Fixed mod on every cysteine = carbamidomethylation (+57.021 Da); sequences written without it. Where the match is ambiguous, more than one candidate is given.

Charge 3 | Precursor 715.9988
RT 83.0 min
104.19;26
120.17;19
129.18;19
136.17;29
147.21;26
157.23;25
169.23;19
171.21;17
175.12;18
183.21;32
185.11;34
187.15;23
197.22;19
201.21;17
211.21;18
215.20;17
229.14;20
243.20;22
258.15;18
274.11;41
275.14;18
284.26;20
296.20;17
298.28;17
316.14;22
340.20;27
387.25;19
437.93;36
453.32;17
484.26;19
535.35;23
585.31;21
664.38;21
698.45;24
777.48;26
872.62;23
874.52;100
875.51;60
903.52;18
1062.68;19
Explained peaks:
147.21,y1
535.35,y4
664.38,y5
777.48,y6
874.52,y7
437.93,y7^2
274.11,b3
387.25,b4
258.15,y2-NH3
484.26,b5-H2O
104.19,immonium M
120.17,immonium F
136.17,immonium Y
875.51,y7 iso1
Call: SGEIDM[Oxidation]TYNNMPIELFQK
Estimated confidence: low, 55%
Next best: SGEIDMTYNNM[Oxidation]PIELFQK [low, 45%]
The peaks do not settle the modification site.
Measured neutral mass: 2144.975 Da

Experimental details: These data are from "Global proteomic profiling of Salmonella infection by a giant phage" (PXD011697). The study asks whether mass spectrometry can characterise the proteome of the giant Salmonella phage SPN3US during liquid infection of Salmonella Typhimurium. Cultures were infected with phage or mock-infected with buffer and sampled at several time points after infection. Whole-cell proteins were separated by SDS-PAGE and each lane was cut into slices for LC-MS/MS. The sample: organism: Salmonella enterica serovar Typhimurium; material: cells; medium: M9CA medium with glucose. The enzyme used for digestion was trypsin. Acquired on Orbitrap Fusion Lumos. Fragment m/z values are accurate only to about 0.5.